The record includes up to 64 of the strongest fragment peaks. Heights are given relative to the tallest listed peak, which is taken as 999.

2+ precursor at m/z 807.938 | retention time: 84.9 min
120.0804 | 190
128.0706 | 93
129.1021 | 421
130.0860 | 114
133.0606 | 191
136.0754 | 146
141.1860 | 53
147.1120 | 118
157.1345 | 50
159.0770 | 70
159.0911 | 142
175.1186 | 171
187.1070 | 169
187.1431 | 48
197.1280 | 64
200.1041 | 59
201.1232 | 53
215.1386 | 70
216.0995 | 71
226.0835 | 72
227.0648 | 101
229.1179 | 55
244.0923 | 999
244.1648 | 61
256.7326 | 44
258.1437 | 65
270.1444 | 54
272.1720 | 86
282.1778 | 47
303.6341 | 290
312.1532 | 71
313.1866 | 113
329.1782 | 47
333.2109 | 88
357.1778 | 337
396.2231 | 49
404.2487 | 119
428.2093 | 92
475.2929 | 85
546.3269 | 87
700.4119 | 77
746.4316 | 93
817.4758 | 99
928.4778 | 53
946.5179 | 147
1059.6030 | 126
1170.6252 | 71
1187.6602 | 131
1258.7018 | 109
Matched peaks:
147.1120,y1
333.2109,y2
404.2487,y3
475.2929,y4
546.3269,y5
746.4316,y7
817.4758,y8
946.5179,y9
1059.6030,y10
1187.6602,y11
1258.7018,y12
244.0923,b2
357.1778,b3
428.2093,b4
129.1021,y1-H2O
130.0860,y1-NH3
1170.6252,y11-NH3
226.0835,b2-H2O
227.0648,b2-NH3
216.0995,a2
329.1782,a3
159.0770,int(AS)
200.1041,int(AQ)
201.1232,int(SL)
258.1437,int(AK(cm))
313.1866,int(QIA)
Peptide call: DQIAQLEASLAAAK(cm)K - 0.75

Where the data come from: Species in the dataset: Caenorhabditis elegans and Homo sapiens. Enzymatic digestion was performed using trypsin. MS/MS on Q Exactive HF, fragmentation by HCD.